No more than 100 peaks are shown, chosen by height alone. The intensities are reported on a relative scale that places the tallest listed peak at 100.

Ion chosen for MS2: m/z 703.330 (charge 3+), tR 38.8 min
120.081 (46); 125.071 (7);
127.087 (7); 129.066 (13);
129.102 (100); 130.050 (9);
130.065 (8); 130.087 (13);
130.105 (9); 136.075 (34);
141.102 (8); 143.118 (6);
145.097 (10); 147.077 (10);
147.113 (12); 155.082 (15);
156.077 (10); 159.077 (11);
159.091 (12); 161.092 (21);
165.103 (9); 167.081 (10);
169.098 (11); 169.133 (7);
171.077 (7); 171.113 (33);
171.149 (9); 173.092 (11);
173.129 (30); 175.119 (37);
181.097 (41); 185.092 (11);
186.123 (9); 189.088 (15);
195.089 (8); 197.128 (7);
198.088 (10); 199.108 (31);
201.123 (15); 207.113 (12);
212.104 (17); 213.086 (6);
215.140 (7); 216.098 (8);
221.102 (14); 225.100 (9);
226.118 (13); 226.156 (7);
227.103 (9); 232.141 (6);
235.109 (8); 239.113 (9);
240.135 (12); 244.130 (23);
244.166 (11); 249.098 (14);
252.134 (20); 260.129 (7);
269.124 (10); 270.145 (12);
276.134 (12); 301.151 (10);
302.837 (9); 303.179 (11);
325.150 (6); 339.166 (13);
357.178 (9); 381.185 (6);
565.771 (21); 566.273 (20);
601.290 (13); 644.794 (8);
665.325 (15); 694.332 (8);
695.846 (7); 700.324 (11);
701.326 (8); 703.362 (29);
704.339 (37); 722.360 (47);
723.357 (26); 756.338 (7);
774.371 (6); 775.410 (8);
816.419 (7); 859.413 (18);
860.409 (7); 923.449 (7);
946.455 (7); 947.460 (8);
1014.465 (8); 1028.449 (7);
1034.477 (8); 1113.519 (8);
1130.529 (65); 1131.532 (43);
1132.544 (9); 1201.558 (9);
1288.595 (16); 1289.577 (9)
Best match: TSPTASFQSAPSSHGGSAFAGR [near certain]
Modifications: none
Molecular formula: C89H134N28O32
Calculated monoisotopic mass: 2106.9719 Da
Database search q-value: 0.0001
Specificity: one end was not made by the enzyme
Residues the ladder does not order: T1-S2, P3-Q8, P11-S12, G16-F19
Identified fragments:
mz,ion
120.081,imm(F)
161.092,a2+
171.077,b2-H2O+
175.119,y1+
189.088,b2+
198.088,int(GSA-H2O)
216.098,int(GSA)
232.141,y2+
252.134,int(PTA-H2O)
270.145,int(PTA)
276.134,int(FAG)
303.179,y3+
357.178,int(SPTA)
565.771,y12++
566.273,y12++ iso1
601.290,y13++
644.794,y14++
665.325,y7+
700.324,y15-NH3++
722.360,y8+
859.413,y9+
946.455,y10+
947.460,y10+ iso1
1113.519,y12-NH3+
1130.529,y12+
1131.532,y12+ iso1
1132.544,y12+ iso2
1201.558,y13+
1288.595,y14+

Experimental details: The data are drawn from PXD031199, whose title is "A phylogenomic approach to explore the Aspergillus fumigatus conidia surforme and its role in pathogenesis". enzyme=trypsin. What were the spectra measured on? Q Exactive HF.